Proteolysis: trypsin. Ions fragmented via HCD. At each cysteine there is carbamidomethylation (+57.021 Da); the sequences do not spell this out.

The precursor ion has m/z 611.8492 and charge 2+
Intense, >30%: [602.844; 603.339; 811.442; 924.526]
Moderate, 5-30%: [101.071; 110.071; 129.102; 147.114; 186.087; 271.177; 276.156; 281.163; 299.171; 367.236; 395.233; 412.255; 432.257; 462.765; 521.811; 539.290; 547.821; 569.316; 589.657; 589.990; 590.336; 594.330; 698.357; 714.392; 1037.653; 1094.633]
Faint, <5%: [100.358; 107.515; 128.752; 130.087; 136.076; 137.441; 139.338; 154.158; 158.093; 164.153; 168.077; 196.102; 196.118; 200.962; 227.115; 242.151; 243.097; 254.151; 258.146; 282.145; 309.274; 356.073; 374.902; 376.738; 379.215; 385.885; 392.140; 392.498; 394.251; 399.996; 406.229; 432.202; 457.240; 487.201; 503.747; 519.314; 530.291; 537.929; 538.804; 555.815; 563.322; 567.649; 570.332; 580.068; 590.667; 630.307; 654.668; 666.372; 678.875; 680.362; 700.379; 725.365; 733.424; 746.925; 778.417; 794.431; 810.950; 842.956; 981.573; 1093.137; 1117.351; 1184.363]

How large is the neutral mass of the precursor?
Evaluating 2 × (m/z − 1.00728) gives 1221.684 Da.

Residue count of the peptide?
It has 10 residues.

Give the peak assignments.
147.114 y1, 276.156 y2, 432.257 y3, 569.316 y4, 698.357 y5, 811.442 y6, 406.229 y6^2+, 924.526 y7, 462.765 y7^2+, 519.314 y8^2+, 1094.633 y9, 547.821 y9^2+, 186.087 b2, 299.171 b3, 412.255 b4, 129.102 y1-H2O, 130.087 y1-NH3, 258.146 y2-H2O, 168.077 b2-H2O, 281.163 b3-H2O, 282.145 b3-NH3, 395.233 b4-NH3, 101.071 a1, 158.093 a2, 271.177 a3, 602.844 precursor-H2O^2+, 603.339 precursor-NH3^2+, 110.071 imm. H

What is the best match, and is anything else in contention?
QGILLEHREK
ID confidence: near certain, 99%

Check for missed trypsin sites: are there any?
1 in total, after R8.

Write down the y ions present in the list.
y1, y2, y3, y4, y5, y6, y7, y8 and y9.

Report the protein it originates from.
Peroxiredoxin-like 2A (PRXL2A, Q9BRX8), residues 192 to 201.

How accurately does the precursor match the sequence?
The expected m/z is 611.8488, making the error +0.7 ppm.